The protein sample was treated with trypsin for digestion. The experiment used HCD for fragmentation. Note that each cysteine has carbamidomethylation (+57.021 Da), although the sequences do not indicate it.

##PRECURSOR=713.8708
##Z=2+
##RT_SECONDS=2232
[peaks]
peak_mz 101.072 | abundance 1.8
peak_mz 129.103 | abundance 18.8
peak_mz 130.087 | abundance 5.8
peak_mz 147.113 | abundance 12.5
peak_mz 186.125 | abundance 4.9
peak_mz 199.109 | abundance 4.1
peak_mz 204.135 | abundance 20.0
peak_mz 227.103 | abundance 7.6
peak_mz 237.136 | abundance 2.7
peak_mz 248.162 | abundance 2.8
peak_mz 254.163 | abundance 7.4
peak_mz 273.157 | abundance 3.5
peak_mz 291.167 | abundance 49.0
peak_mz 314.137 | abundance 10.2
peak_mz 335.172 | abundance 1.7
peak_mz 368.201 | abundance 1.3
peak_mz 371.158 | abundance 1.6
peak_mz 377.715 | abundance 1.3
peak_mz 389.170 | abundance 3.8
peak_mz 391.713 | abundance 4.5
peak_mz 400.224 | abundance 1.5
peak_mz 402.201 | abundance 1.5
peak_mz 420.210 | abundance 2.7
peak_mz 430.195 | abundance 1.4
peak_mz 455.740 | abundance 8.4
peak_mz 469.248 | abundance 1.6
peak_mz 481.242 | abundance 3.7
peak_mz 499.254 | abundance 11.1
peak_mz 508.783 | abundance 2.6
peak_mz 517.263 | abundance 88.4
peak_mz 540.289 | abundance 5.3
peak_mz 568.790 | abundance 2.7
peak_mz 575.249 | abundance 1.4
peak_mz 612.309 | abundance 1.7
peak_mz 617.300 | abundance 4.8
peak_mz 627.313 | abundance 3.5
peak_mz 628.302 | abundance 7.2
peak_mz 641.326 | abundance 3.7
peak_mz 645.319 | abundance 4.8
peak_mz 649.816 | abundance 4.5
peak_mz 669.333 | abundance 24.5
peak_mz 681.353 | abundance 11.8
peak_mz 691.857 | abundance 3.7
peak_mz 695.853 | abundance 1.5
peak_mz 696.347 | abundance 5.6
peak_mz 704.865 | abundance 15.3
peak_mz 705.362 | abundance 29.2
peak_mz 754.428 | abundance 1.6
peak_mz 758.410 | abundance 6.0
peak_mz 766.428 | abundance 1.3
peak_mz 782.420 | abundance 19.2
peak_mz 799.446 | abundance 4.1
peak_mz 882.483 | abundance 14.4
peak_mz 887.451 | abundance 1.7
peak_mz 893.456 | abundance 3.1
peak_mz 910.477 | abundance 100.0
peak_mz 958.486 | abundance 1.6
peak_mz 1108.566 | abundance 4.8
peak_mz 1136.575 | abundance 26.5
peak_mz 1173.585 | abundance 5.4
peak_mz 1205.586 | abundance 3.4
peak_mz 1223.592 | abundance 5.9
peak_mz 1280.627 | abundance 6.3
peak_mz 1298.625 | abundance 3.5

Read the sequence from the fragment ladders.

A neutral mass of 1425.727 Da follows from the precursor at m/z 713.8708 with charge 2+.

Starting from water plus a proton (19.018), the y series reads from the C-terminus:
y1 147.113: +128.095 = K
y2 204.135: +57.022 = G
y3 291.167: +87.032 = S
y4 420.210: +129.043 = E
y5 517.263: +97.053 = P
y6 645.319: +128.056 = Q
y7 758.410: +113.091 = L/I
y8 887.451: +129.041 = E
y9 958.486: +71.035 = A
y11 1173.585: +215.099 = a gap that fits N + T, or Q + S (order open)
From the final y ion to the full peptide (MH+): 253.15 = a gap that fits P + R (order open)

b-ion ladder, read starting at the N-terminus, from a single proton (1.007):
b2 254.163: +253.156 = a gap that fits P + R (order open)
b3 368.201: +114.038 = N
b4 469.248: +101.047 = T
b5 540.289: +71.041 = A
b6 669.333: +129.044 = E
b7 782.420: +113.087 = L/I
b8 910.477: +128.057 = Q
b10 1136.575: +226.098 = a gap that fits E + P (order open)
b11 1223.592: +87.017 = S
b12 1280.627: +57.035 = G
Going from the last b ion to the whole peptide (MH+ minus water): 128.10 = K

These steps get as far as <gap 253.156>NTAELQPESGK, leaving the gaps open. Read L as L or I.

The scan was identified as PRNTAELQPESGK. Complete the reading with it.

PR weighs 253.154, for the gap of 253.156.
The whole peptide comes to 1425.721 Da, against 1425.727 measured.

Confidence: secure
Peak identities: 910.477 (b8); 517.263 (y5); 291.167 (y3); 705.362 (parent-NH3²⁺); 1136.575 (b10); 669.333 (b6); 204.135 (y2); 782.420 (b7); 129.103 (y1-H2O); 704.865 (parent-H2O²⁺); 882.483 (a8); 147.113 (y1); 499.254 (y5-H2O); 314.137 (int. PES); 455.740 (b8²⁺); 227.103 (int. PE); 254.163 (b2); 628.302 (y6-NH3); 1280.627 (b12); 758.410 (y7); 1223.592 (b11); 130.087 (y1-NH3); 1173.585 (y11); 540.289 (b5); 186.125 (y2-H2O); 645.319 (y6); 391.713 (b7²⁺); 199.109 (int. PE-CO); 273.157 (y3-H2O); 627.313 (y6-H2O); 1205.586 (b11-H2O); 893.456 (b8-NH3); 568.790 (b10²⁺); 420.210 (y4); 237.136 (b2-NH3); 101.072 (imm Q); 335.172 (b6²⁺); 612.309 (b11²⁺); 887.451 (y8); 469.248 (b4); 958.486 (y9); 371.158 (int. PESG); 754.428 (a7); 402.201 (y4-H2O); 368.201 (b3)